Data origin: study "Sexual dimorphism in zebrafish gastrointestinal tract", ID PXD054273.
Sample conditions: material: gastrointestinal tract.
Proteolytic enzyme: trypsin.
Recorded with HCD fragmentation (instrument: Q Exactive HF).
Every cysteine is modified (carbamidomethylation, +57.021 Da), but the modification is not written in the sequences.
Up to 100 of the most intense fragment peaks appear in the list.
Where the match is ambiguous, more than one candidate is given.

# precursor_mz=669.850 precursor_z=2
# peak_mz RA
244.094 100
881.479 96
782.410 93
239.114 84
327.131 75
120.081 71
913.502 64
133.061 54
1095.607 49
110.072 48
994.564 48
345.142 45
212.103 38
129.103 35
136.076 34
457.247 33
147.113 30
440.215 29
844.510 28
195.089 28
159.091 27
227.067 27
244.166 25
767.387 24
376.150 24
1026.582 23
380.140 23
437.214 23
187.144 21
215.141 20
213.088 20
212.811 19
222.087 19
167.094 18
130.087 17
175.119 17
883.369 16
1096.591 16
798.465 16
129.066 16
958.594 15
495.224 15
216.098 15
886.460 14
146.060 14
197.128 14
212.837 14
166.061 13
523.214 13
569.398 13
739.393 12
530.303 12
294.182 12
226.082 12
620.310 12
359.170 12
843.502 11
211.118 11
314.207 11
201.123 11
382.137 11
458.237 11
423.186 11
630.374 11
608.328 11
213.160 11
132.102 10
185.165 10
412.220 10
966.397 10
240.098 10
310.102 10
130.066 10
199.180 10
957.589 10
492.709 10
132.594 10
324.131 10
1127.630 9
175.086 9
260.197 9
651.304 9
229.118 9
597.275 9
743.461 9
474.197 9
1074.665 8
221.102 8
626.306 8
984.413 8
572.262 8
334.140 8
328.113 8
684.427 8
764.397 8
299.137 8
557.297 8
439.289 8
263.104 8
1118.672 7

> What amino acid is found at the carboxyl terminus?
Lysine [K].

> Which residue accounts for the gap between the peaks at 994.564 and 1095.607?
Gap 101.043: threonine (T), residue mass 101.048.

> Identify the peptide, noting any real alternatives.
* DQTLVLPDYFK	99%

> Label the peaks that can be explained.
{"147.113": "y(1)", "294.182": "y(2)", "457.247": "y(3)", "782.410": "y(6)", "881.479": "y(7)", "994.564": "y(8)", "1095.607": "y(9)", "244.094": "b(2)", "345.142": "b(3)", "557.297": "b(5)", "129.103": "y(1)-H2O", "130.087": "y(1)-NH3", "764.397": "y(6)-H2O", "226.082": "b(2)-H2O", "227.067": "b(2)-NH3", "327.131": "b(3)-H2O", "328.113": "b(3)-NH3", "440.215": "b(4)-H2O", "216.098": "a(2)", "314.207": "internal TLV", "376.150": "internal PDY", "120.081": "Imm-F", "136.076": "Imm-Y"}

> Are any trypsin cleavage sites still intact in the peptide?
There are none.

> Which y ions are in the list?
y1, y2, y3, y6, y7, y8 and y9.